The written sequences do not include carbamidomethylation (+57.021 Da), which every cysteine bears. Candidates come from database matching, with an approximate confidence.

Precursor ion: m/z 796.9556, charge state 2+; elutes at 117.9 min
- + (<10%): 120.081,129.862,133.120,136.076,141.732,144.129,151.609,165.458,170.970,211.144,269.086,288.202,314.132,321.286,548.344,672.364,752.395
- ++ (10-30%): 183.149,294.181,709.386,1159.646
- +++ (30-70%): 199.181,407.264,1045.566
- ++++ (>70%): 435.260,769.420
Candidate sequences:
1. (pyro)-QPIIIYIPPTGELR, high, 90%
Theoretical neutral mass: 1591.8974 Da
Matched intensity: 75%
Backbone bonds with an ion: 5 of 13
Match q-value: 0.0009
Source protein: Acetyl-CoA carboxylase (ACC1, Q00955)
Position in protein: 1983-1996
Species: Saccharomyces cerevisiae
Residues whose order the peaks leave open: Q1-I4, Y6-I7, P9-E12, L13-R14
Ions assigned: 136.076 (immonium Y), 183.149 (internal PI-CO), 211.144 (internal PI), 288.202 (y2), 294.181 (a3), 407.264 (a4), 435.260 (b4), 548.344 (b5), 672.364 (y6), 752.395 (y7-NH3), 769.420 (y7), 1045.566 (y9), 1159.646 (b11-NH3)

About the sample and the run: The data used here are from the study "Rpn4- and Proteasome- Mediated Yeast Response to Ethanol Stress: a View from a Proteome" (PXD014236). Derived from Saccharomyces cerevisiae. Baker's yeast strains (wild type, RPN4 deletion, and reduced-proteasome PRE1 promoter mutant) were exposed briefly to ethanol. The proteomes were compared to see how the ubiquitin-proteasome system and Rpn4 shape the ethanol stress response. Recorded for this sample: medium: YPD. The peptides result from digestion with trypsin. Data were collected on Q Exactive HF.